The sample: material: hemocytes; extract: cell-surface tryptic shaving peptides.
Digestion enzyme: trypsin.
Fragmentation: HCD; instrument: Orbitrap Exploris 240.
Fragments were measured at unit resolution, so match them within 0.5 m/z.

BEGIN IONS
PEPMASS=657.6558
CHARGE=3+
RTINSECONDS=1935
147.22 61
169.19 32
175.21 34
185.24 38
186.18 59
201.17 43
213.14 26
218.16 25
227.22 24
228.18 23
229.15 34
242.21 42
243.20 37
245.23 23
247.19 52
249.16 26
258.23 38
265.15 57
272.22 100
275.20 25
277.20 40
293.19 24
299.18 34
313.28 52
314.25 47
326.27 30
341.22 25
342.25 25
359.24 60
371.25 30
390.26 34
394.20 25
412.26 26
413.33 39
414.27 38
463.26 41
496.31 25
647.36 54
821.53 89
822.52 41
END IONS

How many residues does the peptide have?
16 residues in total.

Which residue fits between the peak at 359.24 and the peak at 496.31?
The gap comes to 137.07. The residue that fits is histidine (H), residue mass 137.06.

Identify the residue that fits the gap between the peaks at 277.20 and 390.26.
The separation is 113.06, consistent with leucine or isoleucine (L/I) at residue mass 113.08.

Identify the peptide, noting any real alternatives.
1. M(+15.99)ELQELVQYPVEHPDK	confident

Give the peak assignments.
mz,ion
147.22,y1
359.24,y3
496.31,y4
313.28,y5++
821.53,y7
277.20,b2
390.26,b3
647.36,b5
245.23,y2-NH3
341.22,y3-H2O
342.25,y3-NH3
249.16,a2
822.52,y7 13C

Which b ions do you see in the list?
b2, b3 and b5.